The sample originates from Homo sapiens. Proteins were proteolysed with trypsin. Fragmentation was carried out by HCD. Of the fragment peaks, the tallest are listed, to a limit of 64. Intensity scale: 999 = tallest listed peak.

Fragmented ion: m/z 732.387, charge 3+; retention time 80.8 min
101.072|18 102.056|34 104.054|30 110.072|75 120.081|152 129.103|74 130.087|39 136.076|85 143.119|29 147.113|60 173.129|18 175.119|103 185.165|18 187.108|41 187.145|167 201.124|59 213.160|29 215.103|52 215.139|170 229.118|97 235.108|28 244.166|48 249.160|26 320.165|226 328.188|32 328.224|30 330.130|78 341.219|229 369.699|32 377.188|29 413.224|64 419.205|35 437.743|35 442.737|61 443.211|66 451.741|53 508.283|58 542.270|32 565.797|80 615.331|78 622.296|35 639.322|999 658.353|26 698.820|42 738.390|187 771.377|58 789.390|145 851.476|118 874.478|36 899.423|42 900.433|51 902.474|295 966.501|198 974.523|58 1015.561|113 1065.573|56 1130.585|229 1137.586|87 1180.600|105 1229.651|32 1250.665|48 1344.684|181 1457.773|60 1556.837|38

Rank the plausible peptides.
DFRPVSSIIDVDLVPETHR
Confidence: high

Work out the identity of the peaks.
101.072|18[unknown] 102.056|34[immonium E] 104.054|30[unknown] 110.072|75[immonium H] 120.081|152[immonium F] 129.103|74[unknown] 130.087|39[unknown] 136.076|85[unknown] 143.119|29[unknown] 147.113|60[unknown] 173.129|18[internal SI-CO] 175.119|103[y1] 185.165|18[internal LV-CO] 187.108|41[internal VS] 187.145|167[unknown] 201.124|59[internal SI] 213.160|29[internal LV] 215.103|52[internal DV] 215.139|170[unknown] 229.118|97[internal ID] 235.108|28[a2] 244.166|48[unknown] 249.160|26[unknown] 320.165|226[y5++] 328.188|32[internal IDV] 328.224|30[unknown] 330.130|78[internal DVD] 341.219|229[unknown] 369.699|32[y6++] 377.188|29[unknown] 413.224|64[y3] 419.205|35[b3] 437.743|35[unknown] 442.737|61[b8-H2O++] 443.211|66[internal IDVD] 451.741|53[b8++] 508.283|58[b9++] 542.270|32[y4] 565.797|80[b10++] 615.331|78[b5] 622.296|35[y5-NH3] 639.322|999[y5] 658.353|26[unknown] 698.820|42[unknown] 738.390|187[y6] 771.377|58[b7-H2O] 789.390|145[b7] 851.476|118[y7] 874.478|36[a8] 899.423|42[unknown] 900.433|51[unknown] 902.474|295[b8] 966.501|198[y8] 974.523|58[unknown] 1015.561|113[b9] 1065.573|56[y9] 1130.585|229[b10] 1137.586|87[unknown] 1180.600|105[y10] 1229.651|32[b11] 1250.665|48[unknown] 1344.684|181[b12] 1457.773|60[b13] 1556.837|38[b14]

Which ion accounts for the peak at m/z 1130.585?
m/z 1130.585 is due to b10, that is, the first 10 residues (DFRPVSSIID), charge 1+.

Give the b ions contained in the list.
b3, b5, b7, b8, b9, b10, b11, b12, b13 and b14.